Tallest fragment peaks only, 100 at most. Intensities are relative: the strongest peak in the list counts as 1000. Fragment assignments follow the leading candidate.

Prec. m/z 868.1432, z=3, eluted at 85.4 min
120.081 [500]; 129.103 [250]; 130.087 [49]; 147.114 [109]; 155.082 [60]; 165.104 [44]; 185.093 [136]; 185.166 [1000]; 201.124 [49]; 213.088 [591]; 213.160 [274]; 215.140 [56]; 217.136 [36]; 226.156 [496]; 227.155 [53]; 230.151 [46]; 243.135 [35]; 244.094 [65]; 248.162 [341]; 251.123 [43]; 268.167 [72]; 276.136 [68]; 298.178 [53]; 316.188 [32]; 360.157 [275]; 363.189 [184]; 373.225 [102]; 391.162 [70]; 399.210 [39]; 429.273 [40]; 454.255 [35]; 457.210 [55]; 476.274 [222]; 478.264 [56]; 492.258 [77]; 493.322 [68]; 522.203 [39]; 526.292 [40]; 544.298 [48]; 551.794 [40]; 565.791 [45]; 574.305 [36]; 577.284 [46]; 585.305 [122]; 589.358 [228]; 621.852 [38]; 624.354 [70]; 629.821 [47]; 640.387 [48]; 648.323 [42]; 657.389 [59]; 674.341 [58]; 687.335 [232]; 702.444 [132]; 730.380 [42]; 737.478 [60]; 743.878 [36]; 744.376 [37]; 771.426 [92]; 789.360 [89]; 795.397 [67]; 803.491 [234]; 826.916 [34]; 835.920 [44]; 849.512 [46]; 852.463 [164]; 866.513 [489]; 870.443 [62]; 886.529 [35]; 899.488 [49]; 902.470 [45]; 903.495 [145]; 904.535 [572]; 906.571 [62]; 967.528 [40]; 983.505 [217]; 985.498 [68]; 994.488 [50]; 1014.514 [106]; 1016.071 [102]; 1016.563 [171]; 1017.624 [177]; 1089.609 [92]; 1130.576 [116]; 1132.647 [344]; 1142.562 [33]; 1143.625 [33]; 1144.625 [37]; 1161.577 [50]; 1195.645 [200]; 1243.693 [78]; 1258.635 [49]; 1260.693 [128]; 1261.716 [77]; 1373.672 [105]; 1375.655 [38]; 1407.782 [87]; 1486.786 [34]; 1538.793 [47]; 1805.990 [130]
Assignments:
120.081  immonium F
129.103  y1-18
130.087  y1-17
147.114  y1
155.082  int PG
185.093  int PD-28
185.166  a2
213.088  int PD
213.160  b2
215.140  int IT
226.156  int PK
230.151  y2-18
244.094  int QD
248.162  y2
268.167  int PGI
276.136  int FQ
298.178  int ITT-18
316.188  int ITT
360.157  int PDF
363.189  y3
373.225  int FPK
391.162  int FQD
399.210  int PGIM
429.273  int ITTL
457.210  int PDFP
476.274  y4
522.203  int MFQD
585.305  int PDFPK
589.358  y5
621.852  y11-18(2+)
624.354  int PKPGIM
674.341  int PGIMFQ
702.444  y6
803.491  y7
886.529  y8-18
903.495  y16(2+)
904.535  y8
1016.071  y18(2+)
1017.624  y9
1089.609  y19(2+)
1132.647  y10
1243.693  y11-17
1407.782  y12
1805.990  y16
Peptide: VIPDFPKPGIMFQDITTLLLDTK (confident, 99%)
Modifications: none
Elemental formula: C122H196N26O34S
Theoretical neutral mass: 2601.4128 Da
Precursor mass error: -1.9 ppm
Explained intensity: 65%
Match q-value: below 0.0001
Neutral mass: 2601.408 Da
Order taken from the database: V1-I2, P3-D4, P6-K7, P8-M11, F12-Q13

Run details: The peptides result from digestion with trypsin. Precursor fragmentation: HCD.